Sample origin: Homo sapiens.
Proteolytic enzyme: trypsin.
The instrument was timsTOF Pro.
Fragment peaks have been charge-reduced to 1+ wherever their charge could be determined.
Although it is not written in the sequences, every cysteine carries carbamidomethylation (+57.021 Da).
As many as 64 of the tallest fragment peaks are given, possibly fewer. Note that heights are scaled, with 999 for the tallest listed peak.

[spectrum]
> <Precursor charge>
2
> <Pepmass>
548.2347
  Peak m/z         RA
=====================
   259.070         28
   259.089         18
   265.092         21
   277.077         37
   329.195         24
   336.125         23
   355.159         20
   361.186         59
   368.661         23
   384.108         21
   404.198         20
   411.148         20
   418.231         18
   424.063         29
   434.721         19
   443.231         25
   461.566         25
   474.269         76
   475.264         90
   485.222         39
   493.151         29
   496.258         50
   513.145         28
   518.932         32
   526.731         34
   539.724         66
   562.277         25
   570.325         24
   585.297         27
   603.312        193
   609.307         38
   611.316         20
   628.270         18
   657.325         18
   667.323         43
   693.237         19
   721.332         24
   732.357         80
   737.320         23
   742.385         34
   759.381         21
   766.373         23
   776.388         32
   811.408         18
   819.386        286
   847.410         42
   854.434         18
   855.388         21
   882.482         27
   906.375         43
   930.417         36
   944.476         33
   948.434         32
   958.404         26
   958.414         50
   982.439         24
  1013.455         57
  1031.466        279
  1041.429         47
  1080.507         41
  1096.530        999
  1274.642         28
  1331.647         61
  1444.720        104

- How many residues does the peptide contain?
  Residue count: 9.

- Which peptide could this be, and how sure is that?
  M[+15.9949]ESEELADR
Match probability: 99%

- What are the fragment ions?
  259.070: b2-H2O
336.125: a3
361.186: y3
474.269: y4
539.724: precursor-NH3^2
585.297: y5-H2O
603.312: y5
732.357: y6
819.386: y7
930.417: y8-H2O
948.434: y8

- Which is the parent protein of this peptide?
  Ectonucleoside triphosphate diphosphohydrolase 1 (ENTPD1, P49961), residues 139 to 147.